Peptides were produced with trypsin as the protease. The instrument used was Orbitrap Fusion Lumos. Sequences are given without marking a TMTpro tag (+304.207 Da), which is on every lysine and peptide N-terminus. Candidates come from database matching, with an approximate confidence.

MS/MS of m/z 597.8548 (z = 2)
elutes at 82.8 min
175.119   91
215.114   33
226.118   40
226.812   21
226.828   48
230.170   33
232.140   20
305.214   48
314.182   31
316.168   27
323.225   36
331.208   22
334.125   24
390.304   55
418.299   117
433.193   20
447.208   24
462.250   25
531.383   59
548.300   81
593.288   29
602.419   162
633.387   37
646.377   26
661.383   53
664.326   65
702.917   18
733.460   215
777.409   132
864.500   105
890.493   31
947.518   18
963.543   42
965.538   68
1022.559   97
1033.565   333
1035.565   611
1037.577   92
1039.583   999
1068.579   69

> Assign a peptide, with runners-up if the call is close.
IIAMMVGR, firm, 99%

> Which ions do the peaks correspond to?
175.119 y1
232.140 y2
331.208 y3
462.250 y4
593.288 y5
664.326 y6
777.409 y7
418.299 b1
531.383 b2
602.419 b3
733.460 b4
864.500 b5
215.114 y2-NH3
314.182 y3-NH3
390.304 a1
316.168 IAM internal
334.125 AMM internal
433.193 AMMV internal
447.208 IAMM internal
305.214 intact tag

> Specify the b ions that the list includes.
b1, b2, b3, b4 and b5.

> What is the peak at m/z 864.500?
m/z 864.500 = b5; the first 5 residues (IIAMM), charge 1+.